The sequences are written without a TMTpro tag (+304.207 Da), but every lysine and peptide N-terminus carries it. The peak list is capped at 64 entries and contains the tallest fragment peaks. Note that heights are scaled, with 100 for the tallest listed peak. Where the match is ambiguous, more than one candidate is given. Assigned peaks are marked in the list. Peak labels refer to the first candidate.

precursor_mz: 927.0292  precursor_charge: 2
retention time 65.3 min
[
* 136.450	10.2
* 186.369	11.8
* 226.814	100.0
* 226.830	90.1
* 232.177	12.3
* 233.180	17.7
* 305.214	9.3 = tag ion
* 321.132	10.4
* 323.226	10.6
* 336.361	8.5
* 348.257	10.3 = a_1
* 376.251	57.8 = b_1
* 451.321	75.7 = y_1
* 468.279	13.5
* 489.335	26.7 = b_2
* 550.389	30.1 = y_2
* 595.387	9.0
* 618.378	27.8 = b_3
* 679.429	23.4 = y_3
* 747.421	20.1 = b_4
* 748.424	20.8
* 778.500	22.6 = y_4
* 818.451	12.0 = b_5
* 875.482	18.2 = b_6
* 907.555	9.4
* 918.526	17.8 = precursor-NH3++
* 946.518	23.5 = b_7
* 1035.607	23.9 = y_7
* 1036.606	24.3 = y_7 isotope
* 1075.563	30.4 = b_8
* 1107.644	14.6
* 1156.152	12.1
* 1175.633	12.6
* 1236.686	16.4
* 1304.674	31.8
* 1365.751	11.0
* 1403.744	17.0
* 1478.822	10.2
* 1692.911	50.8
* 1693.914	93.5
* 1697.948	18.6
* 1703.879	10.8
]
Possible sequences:
- ALEEAGAEVEVK (firm)
Chemical formula: C69[13C]14H139N15[15N]4O27 | Monoisotopic mass: 1852.0439 Da | Mass error: -0.0 ppm | Bonds covered: 11 of 11 | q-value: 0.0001 | Residues the ladder does not order: none

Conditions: The protease here was trypsin. Analysis was carried out on Orbitrap Fusion Lumos.